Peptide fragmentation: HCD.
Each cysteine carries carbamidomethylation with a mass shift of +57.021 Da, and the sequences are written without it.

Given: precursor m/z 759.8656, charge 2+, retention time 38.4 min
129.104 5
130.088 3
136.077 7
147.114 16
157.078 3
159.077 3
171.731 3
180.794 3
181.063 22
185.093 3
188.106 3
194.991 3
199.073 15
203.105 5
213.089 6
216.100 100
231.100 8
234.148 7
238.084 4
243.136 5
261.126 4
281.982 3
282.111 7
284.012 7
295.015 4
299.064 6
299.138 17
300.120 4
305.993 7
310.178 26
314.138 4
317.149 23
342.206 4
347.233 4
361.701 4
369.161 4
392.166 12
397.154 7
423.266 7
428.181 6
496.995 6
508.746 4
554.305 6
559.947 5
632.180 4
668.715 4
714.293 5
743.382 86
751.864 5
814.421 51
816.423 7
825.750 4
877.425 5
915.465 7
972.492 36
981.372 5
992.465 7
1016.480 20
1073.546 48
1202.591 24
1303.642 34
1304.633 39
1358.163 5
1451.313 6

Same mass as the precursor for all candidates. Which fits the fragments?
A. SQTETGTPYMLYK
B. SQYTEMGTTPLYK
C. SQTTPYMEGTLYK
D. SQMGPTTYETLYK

A = SQTETGTPYMLYK.

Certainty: 0.99
Assignments: {"b(2)": 216.10, "y(6)": 814.42, "y(9)": 1073.55, "y(8)": 972.49, "y(11)": 1303.64, "y(2)": 310.18, "y(10)": 1202.59, "b(3)": 317.15, "b(3)-H2O": 299.14, "y(1)": 147.11, "b(2)-NH3": 199.07, "int(PYM)": 392.17, "int(TE)": 231.10, "y(7)": 915.47, "imm(Y)": 136.08, "y(3)": 423.27, "b(4)-H2O": 428.18, "int(TE-H2O)": 213.09, "y(4)": 554.31, "int(TE-CO)": 203.11, "y(1)-H2O": 129.10, "b(3)-NH3": 300.12, "int(PY)": 261.13, "int(TG)": 159.08, "y(1)-NH3": 130.09, "a(2)": 188.11}